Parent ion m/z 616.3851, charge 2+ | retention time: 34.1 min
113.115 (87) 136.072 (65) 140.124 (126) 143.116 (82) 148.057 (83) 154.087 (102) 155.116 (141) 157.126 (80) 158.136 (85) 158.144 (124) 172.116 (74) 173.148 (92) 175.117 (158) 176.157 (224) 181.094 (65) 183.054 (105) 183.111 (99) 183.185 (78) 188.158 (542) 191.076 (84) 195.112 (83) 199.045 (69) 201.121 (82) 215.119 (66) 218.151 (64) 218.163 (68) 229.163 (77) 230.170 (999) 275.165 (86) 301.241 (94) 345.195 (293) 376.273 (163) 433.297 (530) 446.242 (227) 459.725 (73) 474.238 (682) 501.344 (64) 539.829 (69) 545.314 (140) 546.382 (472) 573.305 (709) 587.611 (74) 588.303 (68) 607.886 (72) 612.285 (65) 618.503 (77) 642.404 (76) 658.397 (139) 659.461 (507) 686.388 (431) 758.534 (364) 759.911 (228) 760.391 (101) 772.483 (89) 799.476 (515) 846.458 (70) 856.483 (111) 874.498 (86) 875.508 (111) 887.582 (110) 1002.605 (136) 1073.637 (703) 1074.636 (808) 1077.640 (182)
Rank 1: (+229.16)-DEVILGK(+229.16)
How sure: 99%
Other contenders: none close
Modifications: a TMT 6/10/11-plex tag on the N-terminus and a TMT 6/10/11-plex tag on K7 | Elemental formula: C50[13C]8H100N10[15N]2O16 | Calculated monoisotopic mass: 1230.7589 Da | Explained intensity: 50% | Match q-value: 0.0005 | Order not shown by the fragments: none
Fragment ions: 230.170: tag ion; 345.195: b1; 376.273: y1; 433.297: y2; 446.242: a2; 474.238: b2; 545.314: a3; 546.382: y3; 573.305: b3; 658.397: a4; 659.461: y4; 686.388: b4; 758.534: y5; 799.476: b5; 856.483: b6; 887.582: y6

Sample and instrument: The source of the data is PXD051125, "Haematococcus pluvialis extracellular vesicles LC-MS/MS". Digested with trypsin.